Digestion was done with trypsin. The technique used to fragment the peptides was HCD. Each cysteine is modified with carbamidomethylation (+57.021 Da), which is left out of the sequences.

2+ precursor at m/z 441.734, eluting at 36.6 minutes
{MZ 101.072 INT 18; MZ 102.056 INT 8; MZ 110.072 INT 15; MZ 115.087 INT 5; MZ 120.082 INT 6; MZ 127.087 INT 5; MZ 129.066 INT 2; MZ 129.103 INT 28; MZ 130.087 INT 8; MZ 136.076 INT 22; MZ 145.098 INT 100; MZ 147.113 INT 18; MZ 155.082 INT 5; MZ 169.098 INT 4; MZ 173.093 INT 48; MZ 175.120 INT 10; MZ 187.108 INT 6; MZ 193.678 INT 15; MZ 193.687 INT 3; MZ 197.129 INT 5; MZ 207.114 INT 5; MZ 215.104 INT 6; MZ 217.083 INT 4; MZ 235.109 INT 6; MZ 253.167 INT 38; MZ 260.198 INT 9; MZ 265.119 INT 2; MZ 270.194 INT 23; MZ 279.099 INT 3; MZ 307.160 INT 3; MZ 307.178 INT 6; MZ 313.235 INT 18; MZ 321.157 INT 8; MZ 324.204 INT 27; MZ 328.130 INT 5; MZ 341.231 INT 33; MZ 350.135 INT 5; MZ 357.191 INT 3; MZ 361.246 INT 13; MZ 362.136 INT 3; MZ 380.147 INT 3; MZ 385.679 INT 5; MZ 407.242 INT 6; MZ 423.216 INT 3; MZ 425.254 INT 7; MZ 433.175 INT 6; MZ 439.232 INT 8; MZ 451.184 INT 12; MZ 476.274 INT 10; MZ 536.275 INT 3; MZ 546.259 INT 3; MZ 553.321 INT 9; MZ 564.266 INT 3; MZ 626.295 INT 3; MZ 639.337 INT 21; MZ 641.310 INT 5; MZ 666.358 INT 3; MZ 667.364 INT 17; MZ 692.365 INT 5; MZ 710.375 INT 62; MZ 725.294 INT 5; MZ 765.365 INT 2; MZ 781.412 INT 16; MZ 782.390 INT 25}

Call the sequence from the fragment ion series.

The precursor m/z of 441.734 at charge 2+ translates to a neutral mass of 881.453 Da.

Stepping through the y ions from the C-terminus, beginning from water plus a proton (19.018):
y1 147.113: +128.095 = K
y2 260.198: +113.085 = L/I
y3 361.246: +101.048 = T
y4 476.274: +115.028 = a gap consistent with D
y5 639.337: +163.063 = Y
y6 710.375: +71.038 = A
y7 781.412: +71.037 = A
Final y -> MH+: 101.05 = T

Together the steps give TAAY[gap 115.028]TLK, with each open stretch written as its mass. Leu and Ile weigh the same, so both are written L.

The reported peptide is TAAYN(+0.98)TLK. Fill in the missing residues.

- N(+0.98): calculated 115.027, observed 115.028
The whole peptide comes to 881.449 Da, against 881.453 measured.

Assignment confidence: confident, 99%
Assignments: y1-18 = 129.10, y1-17 = 130.09, Imm-Y = 136.08, a2 = 145.10, y1 = 147.11, b2-18 = 155.08, b2 = 173.09, AY-28 internal = 207.11, N(+0.98)T internal = 217.08, AY internal = 235.11, y2 = 260.20, YN(+0.98) internal = 279.10, AYN(+0.98) internal = 350.14, y3 = 361.25, YN(+0.98)T-18 internal = 362.14, YN(+0.98)T internal = 380.15, AYN(+0.98)T internal = 451.18, y4 = 476.27, y5 = 639.34, y6-18 = 692.37, y6 = 710.38, y7 = 781.41